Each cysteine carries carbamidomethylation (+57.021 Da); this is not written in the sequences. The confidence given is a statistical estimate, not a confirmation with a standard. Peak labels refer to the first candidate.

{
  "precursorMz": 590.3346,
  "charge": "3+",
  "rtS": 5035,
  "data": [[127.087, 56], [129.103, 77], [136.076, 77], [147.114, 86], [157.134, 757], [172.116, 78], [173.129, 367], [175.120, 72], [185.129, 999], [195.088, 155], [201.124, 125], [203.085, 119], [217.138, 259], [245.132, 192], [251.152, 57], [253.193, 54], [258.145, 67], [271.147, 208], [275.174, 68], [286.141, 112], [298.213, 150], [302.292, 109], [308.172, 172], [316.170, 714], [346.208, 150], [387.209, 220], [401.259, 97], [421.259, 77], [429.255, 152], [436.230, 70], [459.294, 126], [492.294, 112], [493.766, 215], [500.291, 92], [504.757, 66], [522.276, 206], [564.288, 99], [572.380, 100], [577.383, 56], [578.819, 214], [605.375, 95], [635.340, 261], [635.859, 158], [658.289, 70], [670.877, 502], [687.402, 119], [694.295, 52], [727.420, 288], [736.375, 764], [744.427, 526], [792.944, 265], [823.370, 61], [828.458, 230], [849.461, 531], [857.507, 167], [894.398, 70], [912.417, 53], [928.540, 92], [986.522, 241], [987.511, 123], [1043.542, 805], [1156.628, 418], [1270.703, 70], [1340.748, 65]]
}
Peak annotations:
  175.120 y1
  436.230 y3
  564.288 y4
  736.375 y6
  849.461 y7
  986.522 y8
  493.766 y8^2
  1043.542 y9
  522.276 y9^2
  1156.628 y10
  578.819 y10^2
  1340.748 y12
  670.877 y12^2
  727.420 y13^2
  792.944 y14^2
  828.458 y15^2
  185.129 b2
  316.170 b3
  429.255 b4
  500.291 b5
  157.134 a2
  401.259 a4
  195.088 int. GH
  203.085 int. AM
  217.138 int. ML-CO
  245.132 int. ML
  251.152 int. HI
  298.213 int. LAI
  308.172 int. LGH
  387.209 int. AMLA
  421.259 int. ILGH
Best hit: IAMLAILGHITAQNFR 0.99
Molecular formula: C80H133N23O20S; Calculated monoisotopic mass: 1767.9818 Da; Error: +0.1 ppm; Backbone bonds with an ion: 13 of 15; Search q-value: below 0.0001; Species: Ectocarpus siliculosus; Observed mass: 1767.982 Da; Residues the ladder does not order: T11-A12, N14-F15
Apparently also in the isolation window: SLTSM[+15.9949]TGFALGDLLAQK, charge 3, m/z 590.31; its peaks: y1 147.114, b2 201.124, y2 275.174, y3 346.208, y4 459.294, y5 572.380, y6 687.402, y7 744.427, y8 857.507, b9 912.417

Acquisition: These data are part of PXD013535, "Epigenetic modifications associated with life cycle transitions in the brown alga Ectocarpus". The sample comes from Ectocarpus siliculosus. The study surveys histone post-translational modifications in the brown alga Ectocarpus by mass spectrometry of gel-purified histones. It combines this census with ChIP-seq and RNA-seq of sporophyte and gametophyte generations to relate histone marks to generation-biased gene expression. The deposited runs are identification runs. The peptides come from proteins digested with trypsin. MS/MS on Q Exactive HF-X, fragmentation by HCD.